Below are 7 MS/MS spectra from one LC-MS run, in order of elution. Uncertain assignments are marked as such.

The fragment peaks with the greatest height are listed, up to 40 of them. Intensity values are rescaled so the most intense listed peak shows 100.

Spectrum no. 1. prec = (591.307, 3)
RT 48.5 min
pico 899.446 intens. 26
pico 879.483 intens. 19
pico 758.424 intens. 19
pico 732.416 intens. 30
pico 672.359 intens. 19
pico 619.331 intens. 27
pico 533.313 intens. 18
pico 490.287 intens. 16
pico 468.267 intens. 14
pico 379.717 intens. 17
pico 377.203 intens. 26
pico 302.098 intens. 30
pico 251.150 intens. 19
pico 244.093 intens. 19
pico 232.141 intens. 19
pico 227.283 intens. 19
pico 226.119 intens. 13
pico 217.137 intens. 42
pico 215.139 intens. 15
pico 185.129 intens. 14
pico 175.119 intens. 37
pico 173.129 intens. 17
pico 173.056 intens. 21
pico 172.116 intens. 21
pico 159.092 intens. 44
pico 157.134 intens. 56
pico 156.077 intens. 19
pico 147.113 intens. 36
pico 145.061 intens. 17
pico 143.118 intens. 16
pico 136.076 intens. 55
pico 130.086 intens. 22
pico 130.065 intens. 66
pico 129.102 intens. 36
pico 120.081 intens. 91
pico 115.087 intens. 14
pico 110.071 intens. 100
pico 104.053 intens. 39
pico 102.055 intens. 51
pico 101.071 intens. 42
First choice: VFRSFFDNPQMALAK isolated at M+1, probability 85%
Monoisotopic mass: 1769.8923 Da
Measured neutral mass: 1770.899 Da (M+1 peak)
What each peak is:
pico 899.446 intens. 26 <b7>
pico 879.483 intens. 19 <unknown>
pico 758.424 intens. 19 <y7>
pico 732.416 intens. 30 <unknown>
pico 672.359 intens. 19 <unknown>
pico 619.331 intens. 27 <b5-H2O>
pico 533.313 intens. 18 <y5>
pico 490.287 intens. 16 <unknown>
pico 468.267 intens. 14 <unknown>
pico 379.717 intens. 17 <y7²⁺>
pico 377.203 intens. 26 <unknown>
pico 302.098 intens. 30 <unknown>
pico 251.150 intens. 19 <unknown>
pico 244.093 intens. 19 <unknown>
pico 232.141 intens. 19 <unknown>
pico 227.283 intens. 19 <unknown>
pico 226.119 intens. 13 <unknown>
pico 217.137 intens. 42 <unknown>
pico 215.139 intens. 15 <unknown>
pico 185.129 intens. 14 <unknown>
pico 175.119 intens. 37 <unknown>
pico 173.129 intens. 17 <unknown>
pico 173.056 intens. 21 <unknown>
pico 172.116 intens. 21 <unknown>
pico 159.092 intens. 44 <unknown>
pico 157.134 intens. 56 <unknown>
pico 156.077 intens. 19 <unknown>
pico 147.113 intens. 36 <y1>
pico 145.061 intens. 17 <unknown>
pico 143.118 intens. 16 <unknown>
pico 136.076 intens. 55 <unknown>
pico 130.086 intens. 22 <y1-NH3>
pico 130.065 intens. 66 <unknown>
pico 129.102 intens. 36 <y1-H2O>
pico 120.081 intens. 91 <imm(F)>
pico 115.087 intens. 14 <unknown>
pico 110.071 intens. 100 <unknown>
pico 104.053 intens. 39 <imm(M)>
pico 102.055 intens. 51 <unknown>
pico 101.071 intens. 42 <imm(Q)>

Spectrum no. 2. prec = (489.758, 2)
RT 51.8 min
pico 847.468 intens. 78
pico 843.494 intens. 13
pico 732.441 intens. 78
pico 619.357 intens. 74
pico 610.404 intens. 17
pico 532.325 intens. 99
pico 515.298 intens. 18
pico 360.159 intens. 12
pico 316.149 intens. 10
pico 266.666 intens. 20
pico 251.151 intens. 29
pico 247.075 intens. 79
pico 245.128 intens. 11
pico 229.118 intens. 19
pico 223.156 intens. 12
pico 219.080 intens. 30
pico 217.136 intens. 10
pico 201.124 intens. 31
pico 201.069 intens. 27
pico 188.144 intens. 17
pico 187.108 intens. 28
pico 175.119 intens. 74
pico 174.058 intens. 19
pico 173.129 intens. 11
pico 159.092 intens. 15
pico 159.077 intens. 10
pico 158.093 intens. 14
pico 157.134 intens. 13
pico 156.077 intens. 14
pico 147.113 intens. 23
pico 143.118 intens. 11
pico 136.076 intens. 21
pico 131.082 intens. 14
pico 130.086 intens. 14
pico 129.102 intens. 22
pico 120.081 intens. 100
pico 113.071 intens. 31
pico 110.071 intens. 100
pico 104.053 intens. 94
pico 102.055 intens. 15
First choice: MDLSPFLR, probability 99%
Monoisotopic mass: 977.5004 Da
Measured neutral mass: 977.501 Da
What each peak is:
pico 847.468 intens. 78 <y7>
pico 843.494 intens. 13 <unknown>
pico 732.441 intens. 78 <y6>
pico 619.357 intens. 74 <y5>
pico 610.404 intens. 17 <unknown>
pico 532.325 intens. 99 <y4>
pico 515.298 intens. 18 <y4-NH3>
pico 360.159 intens. 12 <b3>
pico 316.149 intens. 10 <internal DLS>
pico 266.666 intens. 20 <y4²⁺>
pico 251.151 intens. 29 <unknown>
pico 247.075 intens. 79 <b2>
pico 245.128 intens. 11 <internal PF>
pico 229.118 intens. 19 <internal DL>
pico 223.156 intens. 12 <unknown>
pico 219.080 intens. 30 <a2>
pico 217.136 intens. 10 <internal PF-CO>
pico 201.124 intens. 31 <internal LS>
pico 201.069 intens. 27 <unknown>
pico 188.144 intens. 17 <unknown>
pico 187.108 intens. 28 <unknown>
pico 175.119 intens. 74 <y1>
pico 174.058 intens. 19 <unknown>
pico 173.129 intens. 11 <internal LS-CO>
pico 159.092 intens. 15 <unknown>
pico 159.077 intens. 10 <unknown>
pico 158.093 intens. 14 <y1-NH3>
pico 157.134 intens. 13 <unknown>
pico 156.077 intens. 14 <unknown>
pico 147.113 intens. 23 <unknown>
pico 143.118 intens. 11 <unknown>
pico 136.076 intens. 21 <unknown>
pico 131.082 intens. 14 <unknown>
pico 130.086 intens. 14 <unknown>
pico 129.102 intens. 22 <unknown>
pico 120.081 intens. 100 <imm(F)>
pico 113.071 intens. 31 <unknown>
pico 110.071 intens. 100 <unknown>
pico 104.053 intens. 94 <imm(M)>
pico 102.055 intens. 15 <unknown>

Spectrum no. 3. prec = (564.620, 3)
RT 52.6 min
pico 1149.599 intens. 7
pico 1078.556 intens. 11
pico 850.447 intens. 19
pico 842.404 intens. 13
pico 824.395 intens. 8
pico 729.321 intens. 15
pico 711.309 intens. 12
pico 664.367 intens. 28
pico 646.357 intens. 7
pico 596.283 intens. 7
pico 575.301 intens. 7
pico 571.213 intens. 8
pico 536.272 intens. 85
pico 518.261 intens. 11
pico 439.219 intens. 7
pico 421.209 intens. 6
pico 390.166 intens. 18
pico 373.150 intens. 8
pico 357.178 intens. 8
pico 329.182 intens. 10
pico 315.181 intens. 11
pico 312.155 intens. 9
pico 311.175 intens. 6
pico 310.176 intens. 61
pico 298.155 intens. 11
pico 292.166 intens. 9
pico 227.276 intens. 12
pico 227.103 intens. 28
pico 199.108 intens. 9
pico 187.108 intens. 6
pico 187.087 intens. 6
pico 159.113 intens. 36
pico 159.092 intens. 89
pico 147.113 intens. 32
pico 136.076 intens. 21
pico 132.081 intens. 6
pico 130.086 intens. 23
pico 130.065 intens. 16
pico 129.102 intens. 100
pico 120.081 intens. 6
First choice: SVT[-18.0106]SWADLWKPEYK, probability 55%; or SVTS[-18.0106]WADLWKPEYK, probability 30%
Measured neutral mass: 1690.838 Da
What each peak is, taking the likeliest candidate:
pico 1149.599 intens. 7 <y9>
pico 1078.556 intens. 11 <y8>
pico 850.447 intens. 19 <y6>
pico 842.404 intens. 13 <b8>
pico 824.395 intens. 8 <b8-H2O>
pico 729.321 intens. 15 <b7>
pico 711.309 intens. 12 <b7-H2O>
pico 664.367 intens. 28 <y5>
pico 646.357 intens. 7 <y5-H2O>
pico 596.283 intens. 7 <b6-H2O>
pico 575.301 intens. 7 <y9²⁺>
pico 571.213 intens. 8 <unknown>
pico 536.272 intens. 85 <y4>
pico 518.261 intens. 11 <y4-H2O>
pico 439.219 intens. 7 <y3>
pico 421.209 intens. 6 <y3-H2O>
pico 390.166 intens. 18 <internal PEY>
pico 373.150 intens. 8 <internal WAD>
pico 357.178 intens. 8 <b4>
pico 329.182 intens. 10 <a4>
pico 315.181 intens. 11 <internal WK>
pico 312.155 intens. 9 <unknown>
pico 311.175 intens. 6 <unknown>
pico 310.176 intens. 61 <y2>
pico 298.155 intens. 11 <unknown>
pico 292.166 intens. 9 <y2-H2O>
pico 227.276 intens. 12 <unknown>
pico 227.103 intens. 28 <internal PE>
pico 199.108 intens. 9 <internal PE-CO>
pico 187.108 intens. 6 <b2>
pico 187.087 intens. 6 <unknown>
pico 159.113 intens. 36 <a2>
pico 159.092 intens. 89 <imm(W)>
pico 147.113 intens. 32 <y1>
pico 136.076 intens. 21 <imm(Y)>
pico 132.081 intens. 6 <unknown>
pico 130.086 intens. 23 <y1-NH3>
pico 130.065 intens. 16 <unknown>
pico 129.102 intens. 100 <y1-H2O>
pico 120.081 intens. 6 <unknown>

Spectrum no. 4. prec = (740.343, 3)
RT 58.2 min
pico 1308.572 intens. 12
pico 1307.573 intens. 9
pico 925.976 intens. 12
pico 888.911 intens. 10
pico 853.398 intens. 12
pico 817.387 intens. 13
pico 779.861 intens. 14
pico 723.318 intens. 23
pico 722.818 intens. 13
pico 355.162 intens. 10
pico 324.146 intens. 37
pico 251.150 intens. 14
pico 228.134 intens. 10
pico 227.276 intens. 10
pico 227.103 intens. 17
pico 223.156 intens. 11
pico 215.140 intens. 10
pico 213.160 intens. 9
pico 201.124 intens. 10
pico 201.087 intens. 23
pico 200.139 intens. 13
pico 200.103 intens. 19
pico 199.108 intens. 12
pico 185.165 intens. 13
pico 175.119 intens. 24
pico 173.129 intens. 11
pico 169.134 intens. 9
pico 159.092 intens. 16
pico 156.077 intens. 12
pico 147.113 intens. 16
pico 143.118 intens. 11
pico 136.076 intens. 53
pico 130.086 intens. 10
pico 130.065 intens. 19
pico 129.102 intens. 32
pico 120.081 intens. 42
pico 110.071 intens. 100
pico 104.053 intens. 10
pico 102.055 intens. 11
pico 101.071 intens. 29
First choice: WHAESEQYYLHLFAPEQA, probability 60%
Measured neutral mass: 2218.007 Da
What each peak is:
pico 1308.572 intens. 12 <b10 13C>
pico 1307.573 intens. 9 <b10>
pico 925.976 intens. 12 <unknown>
pico 888.911 intens. 10 <unknown>
pico 853.398 intens. 12 <unknown>
pico 817.387 intens. 13 <unknown>
pico 779.861 intens. 14 <unknown>
pico 723.318 intens. 23 <unknown>
pico 722.818 intens. 13 <b11²⁺>
pico 355.162 intens. 10 <internal PEQ>
pico 324.146 intens. 37 <b2>
pico 251.150 intens. 14 <unknown>
pico 228.134 intens. 10 <unknown>
pico 227.276 intens. 10 <unknown>
pico 227.103 intens. 17 <unknown>
pico 223.156 intens. 11 <unknown>
pico 215.140 intens. 10 <unknown>
pico 213.160 intens. 9 <unknown>
pico 201.124 intens. 10 <unknown>
pico 201.087 intens. 23 <y2-NH3>
pico 200.139 intens. 13 <unknown>
pico 200.103 intens. 19 <y2-H2O>
pico 199.108 intens. 12 <unknown>
pico 185.165 intens. 13 <unknown>
pico 175.119 intens. 24 <unknown>
pico 173.129 intens. 11 <unknown>
pico 169.134 intens. 9 <unknown>
pico 159.092 intens. 16 <imm(W)>
pico 156.077 intens. 12 <unknown>
pico 147.113 intens. 16 <unknown>
pico 143.118 intens. 11 <unknown>
pico 136.076 intens. 53 <imm(Y)>
pico 130.086 intens. 10 <unknown>
pico 130.065 intens. 19 <unknown>
pico 129.102 intens. 32 <unknown>
pico 120.081 intens. 42 <imm(F)>
pico 110.071 intens. 100 <imm(H)>
pico 104.053 intens. 10 <unknown>
pico 102.055 intens. 11 <imm(E)>
pico 101.071 intens. 29 <imm(Q)>

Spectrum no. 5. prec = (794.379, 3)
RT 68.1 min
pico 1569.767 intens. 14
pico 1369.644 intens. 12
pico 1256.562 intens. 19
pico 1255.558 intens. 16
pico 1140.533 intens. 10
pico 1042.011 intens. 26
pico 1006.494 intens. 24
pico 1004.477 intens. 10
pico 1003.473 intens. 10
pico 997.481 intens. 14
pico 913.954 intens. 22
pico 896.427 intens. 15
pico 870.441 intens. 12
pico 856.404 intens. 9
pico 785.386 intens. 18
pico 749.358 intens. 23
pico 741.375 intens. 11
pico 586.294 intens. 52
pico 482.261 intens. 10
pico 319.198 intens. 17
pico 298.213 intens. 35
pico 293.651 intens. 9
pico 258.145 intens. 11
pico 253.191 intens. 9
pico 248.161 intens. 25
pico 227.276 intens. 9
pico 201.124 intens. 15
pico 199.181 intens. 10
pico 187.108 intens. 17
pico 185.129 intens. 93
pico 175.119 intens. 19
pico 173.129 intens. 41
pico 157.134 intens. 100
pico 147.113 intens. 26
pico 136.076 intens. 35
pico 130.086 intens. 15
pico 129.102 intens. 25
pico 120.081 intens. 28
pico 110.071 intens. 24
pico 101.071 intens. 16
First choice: SVGATTHIGVTASSDTFYPGQER, probability 55%; or SIGATTHVGVTASSDTFYPGQER, probability 35%
Measured neutral mass: 2380.115 Da
What each peak is, taking the likeliest candidate:
pico 1569.767 intens. 14 <unknown>
pico 1369.644 intens. 12 <unknown>
pico 1256.562 intens. 19 <unknown>
pico 1255.558 intens. 16 <unknown>
pico 1140.533 intens. 10 <unknown>
pico 1042.011 intens. 26 <unknown>
pico 1006.494 intens. 24 <unknown>
pico 1004.477 intens. 10 <unknown>
pico 1003.473 intens. 10 <unknown>
pico 997.481 intens. 14 <y8>
pico 913.954 intens. 22 <unknown>
pico 896.427 intens. 15 <y7>
pico 870.441 intens. 12 <unknown>
pico 856.404 intens. 9 <unknown>
pico 785.386 intens. 18 <unknown>
pico 749.358 intens. 23 <y6>
pico 741.375 intens. 11 <unknown>
pico 586.294 intens. 52 <y5>
pico 482.261 intens. 10 <unknown>
pico 319.198 intens. 17 <unknown>
pico 298.213 intens. 35 <unknown>
pico 293.651 intens. 9 <y5²⁺>
pico 258.145 intens. 11 <internal GVT>
pico 253.191 intens. 9 <unknown>
pico 248.161 intens. 25 <unknown>
pico 227.276 intens. 9 <unknown>
pico 201.124 intens. 15 <unknown>
pico 199.181 intens. 10 <unknown>
pico 187.108 intens. 17 <b2>
pico 185.129 intens. 93 <unknown>
pico 175.119 intens. 19 <y1>
pico 173.129 intens. 41 <unknown>
pico 157.134 intens. 100 <unknown>
pico 147.113 intens. 26 <unknown>
pico 136.076 intens. 35 <imm(Y)>
pico 130.086 intens. 15 <unknown>
pico 129.102 intens. 25 <unknown>
pico 120.081 intens. 28 <imm(F)>
pico 110.071 intens. 24 <imm(H)>
pico 101.071 intens. 16 <imm(Q)>

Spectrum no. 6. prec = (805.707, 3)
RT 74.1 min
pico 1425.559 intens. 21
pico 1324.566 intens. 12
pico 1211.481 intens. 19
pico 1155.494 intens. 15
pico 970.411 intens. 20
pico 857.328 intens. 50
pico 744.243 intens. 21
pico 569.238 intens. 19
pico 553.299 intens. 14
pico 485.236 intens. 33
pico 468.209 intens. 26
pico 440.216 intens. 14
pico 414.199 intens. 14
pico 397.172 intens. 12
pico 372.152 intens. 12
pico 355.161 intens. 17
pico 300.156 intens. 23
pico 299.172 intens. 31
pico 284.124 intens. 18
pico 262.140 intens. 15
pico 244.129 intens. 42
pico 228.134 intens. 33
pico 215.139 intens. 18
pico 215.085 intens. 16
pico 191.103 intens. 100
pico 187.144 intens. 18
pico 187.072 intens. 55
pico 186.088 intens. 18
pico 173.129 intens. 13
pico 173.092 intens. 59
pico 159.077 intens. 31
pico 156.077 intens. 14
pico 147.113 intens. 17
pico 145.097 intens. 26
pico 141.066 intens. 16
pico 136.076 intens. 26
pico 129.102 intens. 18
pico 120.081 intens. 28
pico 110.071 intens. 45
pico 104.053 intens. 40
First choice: GELNAIDMDMNHIPDAAMTIATA, probability 90%
Monoisotopic mass: 2414.0916 Da
Measured neutral mass: 2414.099 Da
What each peak is:
pico 1425.559 intens. 21 <unknown>
pico 1324.566 intens. 12 <unknown>
pico 1211.481 intens. 19 <unknown>
pico 1155.494 intens. 15 <unknown>
pico 970.411 intens. 20 <unknown>
pico 857.328 intens. 50 <unknown>
pico 744.243 intens. 21 <unknown>
pico 569.238 intens. 19 <unknown>
pico 553.299 intens. 14 <unknown>
pico 485.236 intens. 33 <b5>
pico 468.209 intens. 26 <b5-NH3>
pico 440.216 intens. 14 <unknown>
pico 414.199 intens. 14 <b4>
pico 397.172 intens. 12 <b4-NH3>
pico 372.152 intens. 12 <unknown>
pico 355.161 intens. 17 <internal PDAA>
pico 300.156 intens. 23 <b3>
pico 299.172 intens. 31 <internal LNA>
pico 284.124 intens. 18 <internal PDA>
pico 262.140 intens. 15 <y3>
pico 244.129 intens. 42 <y3-H2O>
pico 228.134 intens. 33 <internal LN>
pico 215.139 intens. 18 <internal TI>
pico 215.085 intens. 16 <unknown>
pico 191.103 intens. 100 <y2>
pico 187.144 intens. 18 <internal TI-CO>
pico 187.072 intens. 55 <b2>
pico 186.088 intens. 18 <internal NA>
pico 173.129 intens. 13 <unknown>
pico 173.092 intens. 59 <y2-H2O>
pico 159.077 intens. 31 <a2>
pico 156.077 intens. 14 <unknown>
pico 147.113 intens. 17 <unknown>
pico 145.097 intens. 26 <unknown>
pico 141.066 intens. 16 <unknown>
pico 136.076 intens. 26 <unknown>
pico 129.102 intens. 18 <unknown>
pico 120.081 intens. 28 <unknown>
pico 110.071 intens. 45 <imm(H)>
pico 104.053 intens. 40 <imm(M)>

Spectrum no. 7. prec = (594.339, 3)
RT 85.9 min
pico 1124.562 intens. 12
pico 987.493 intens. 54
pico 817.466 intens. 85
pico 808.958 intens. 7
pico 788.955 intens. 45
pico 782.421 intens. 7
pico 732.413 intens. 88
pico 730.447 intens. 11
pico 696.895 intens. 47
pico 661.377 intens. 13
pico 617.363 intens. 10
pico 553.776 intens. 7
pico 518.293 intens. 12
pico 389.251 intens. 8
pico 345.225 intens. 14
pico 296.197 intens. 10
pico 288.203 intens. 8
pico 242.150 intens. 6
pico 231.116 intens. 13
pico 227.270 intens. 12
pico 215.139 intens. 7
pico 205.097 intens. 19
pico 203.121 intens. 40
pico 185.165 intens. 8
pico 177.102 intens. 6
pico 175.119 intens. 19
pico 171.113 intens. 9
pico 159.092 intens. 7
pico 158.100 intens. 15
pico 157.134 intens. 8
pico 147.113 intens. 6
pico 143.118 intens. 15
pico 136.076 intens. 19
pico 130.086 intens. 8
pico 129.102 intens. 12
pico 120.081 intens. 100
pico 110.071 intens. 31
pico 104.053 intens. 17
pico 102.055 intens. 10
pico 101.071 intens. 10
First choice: none found
Measured neutral mass: 1779.995 Da

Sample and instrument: Protease used: trypsin. For these spectra the fragmentation method was HCD.